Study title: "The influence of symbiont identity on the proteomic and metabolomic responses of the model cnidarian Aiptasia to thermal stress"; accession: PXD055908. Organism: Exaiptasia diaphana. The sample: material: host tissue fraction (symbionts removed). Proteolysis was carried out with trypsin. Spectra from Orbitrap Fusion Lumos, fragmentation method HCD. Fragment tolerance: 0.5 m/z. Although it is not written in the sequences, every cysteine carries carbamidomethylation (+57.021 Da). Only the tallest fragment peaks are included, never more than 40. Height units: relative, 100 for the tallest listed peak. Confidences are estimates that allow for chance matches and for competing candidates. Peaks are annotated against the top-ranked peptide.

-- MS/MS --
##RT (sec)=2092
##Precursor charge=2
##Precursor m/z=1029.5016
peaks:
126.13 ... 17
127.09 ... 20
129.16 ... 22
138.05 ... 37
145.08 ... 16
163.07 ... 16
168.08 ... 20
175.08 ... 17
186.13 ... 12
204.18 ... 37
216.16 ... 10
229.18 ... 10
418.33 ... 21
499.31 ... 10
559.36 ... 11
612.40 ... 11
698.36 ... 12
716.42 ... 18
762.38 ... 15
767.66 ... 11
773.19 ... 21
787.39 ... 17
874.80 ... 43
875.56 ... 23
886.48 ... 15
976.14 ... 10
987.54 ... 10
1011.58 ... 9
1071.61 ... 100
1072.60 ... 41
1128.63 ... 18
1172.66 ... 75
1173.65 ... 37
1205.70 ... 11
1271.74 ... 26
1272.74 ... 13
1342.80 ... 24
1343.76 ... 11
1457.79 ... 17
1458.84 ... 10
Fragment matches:
y10: 1071.61
y11: 1172.66
y10 iso1: 1072.60
y11 iso1: 1173.65
y12: 1271.74
y13: 1342.80
y4: 418.33
b6: 716.42
b7: 787.39
y1: 175.08
y14: 1457.79
y7: 762.38
b8: 886.48
y12 iso1: 1272.74
b6-H2O: 698.36
y13 iso1: 1343.76
b2: 229.18
b9: 987.54
y14 iso1: 1458.84
Call: LDEDKDAVTPVITNEAGDR - 99%
Theoretical neutral mass: 2056.9913 Da
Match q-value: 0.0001
Protein's organism: Exaiptasia diaphana
Observed mass: 2056.989 Da